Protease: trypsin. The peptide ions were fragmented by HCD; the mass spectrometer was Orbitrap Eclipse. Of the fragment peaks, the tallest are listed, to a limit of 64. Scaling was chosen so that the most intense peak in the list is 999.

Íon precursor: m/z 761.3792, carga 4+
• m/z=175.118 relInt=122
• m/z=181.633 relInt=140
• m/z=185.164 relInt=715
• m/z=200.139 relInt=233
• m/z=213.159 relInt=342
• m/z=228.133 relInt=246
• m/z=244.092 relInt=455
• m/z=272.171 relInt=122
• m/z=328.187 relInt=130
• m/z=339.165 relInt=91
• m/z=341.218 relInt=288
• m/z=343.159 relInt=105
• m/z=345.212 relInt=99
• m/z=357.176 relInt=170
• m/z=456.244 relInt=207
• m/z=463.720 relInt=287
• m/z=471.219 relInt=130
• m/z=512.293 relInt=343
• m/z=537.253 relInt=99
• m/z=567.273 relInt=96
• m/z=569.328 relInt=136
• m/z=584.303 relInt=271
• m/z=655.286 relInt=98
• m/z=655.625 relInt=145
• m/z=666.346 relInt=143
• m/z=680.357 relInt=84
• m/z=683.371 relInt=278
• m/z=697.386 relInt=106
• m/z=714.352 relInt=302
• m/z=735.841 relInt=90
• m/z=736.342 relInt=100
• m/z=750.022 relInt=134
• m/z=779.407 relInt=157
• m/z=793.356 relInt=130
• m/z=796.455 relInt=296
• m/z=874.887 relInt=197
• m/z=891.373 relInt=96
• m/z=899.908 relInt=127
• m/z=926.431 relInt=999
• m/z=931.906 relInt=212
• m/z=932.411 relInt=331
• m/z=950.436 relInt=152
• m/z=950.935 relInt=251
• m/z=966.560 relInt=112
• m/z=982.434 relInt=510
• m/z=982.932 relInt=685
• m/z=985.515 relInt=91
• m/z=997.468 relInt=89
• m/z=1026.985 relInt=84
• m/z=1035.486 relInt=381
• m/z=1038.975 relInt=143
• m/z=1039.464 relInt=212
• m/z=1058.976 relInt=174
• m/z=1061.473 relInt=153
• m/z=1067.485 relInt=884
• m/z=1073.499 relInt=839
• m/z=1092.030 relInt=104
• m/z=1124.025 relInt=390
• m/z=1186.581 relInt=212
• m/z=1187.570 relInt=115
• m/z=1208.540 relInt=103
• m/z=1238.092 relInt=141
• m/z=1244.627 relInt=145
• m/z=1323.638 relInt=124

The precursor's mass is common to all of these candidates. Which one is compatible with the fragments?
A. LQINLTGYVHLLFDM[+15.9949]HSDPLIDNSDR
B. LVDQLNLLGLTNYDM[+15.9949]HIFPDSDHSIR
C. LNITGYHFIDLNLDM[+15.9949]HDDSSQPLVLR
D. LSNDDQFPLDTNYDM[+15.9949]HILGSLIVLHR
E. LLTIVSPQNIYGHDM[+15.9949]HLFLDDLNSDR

B, peptide LVDQLNLLGLTNYDM[+15.9949]HIFPDSDHSIR.

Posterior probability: 0.99
Identified fragments: 175.118 (y_1) | 185.164 (a_2) | 200.139 (int LN-CO) | 213.159 (b_2) | 228.133 (int LN) | 244.092 (int DQ) | 328.187 (b_3) | 341.218 (int LNL) | 343.159 (int VDQ) | 357.176 (int DQL) | 456.244 (b_4) | 463.720 (y_8++) | 471.219 (int DQLN) | 512.293 (y_4) | 537.253 (y_9++) | 569.328 (b_5) | 655.286 (y_16+++) | 655.625 (y_16+++ iso1) | 666.346 (b_6-NH3) | 683.371 (b_6) | 714.352 (y_6) | 735.841 (y_12++) | 736.342 (y_12++ iso1) | 793.356 (y_13++) | 796.455 (b_7) | 874.887 (y_14++) | 899.908 (y_15-CH4SO++) | 926.431 (y_8) | 931.906 (y_15++) | 932.411 (y_15++ iso1) | 950.436 (y_16-CH4SO++) | 950.935 (y_16-CH4SO++ iso1) | 966.560 (b_9) | 982.434 (y_16++) | 982.932 (y_16++ iso1) | 1035.486 (y_18-CH4SO++) | 1038.975 (y_17++) | 1058.976 (y_18-NH3++) | 1067.485 (y_18++) | 1073.499 (y_9) | 1092.030 (y_19-CH4SO++) | 1124.025 (y_19++) | 1186.581 (y_10) | 1323.638 (y_11)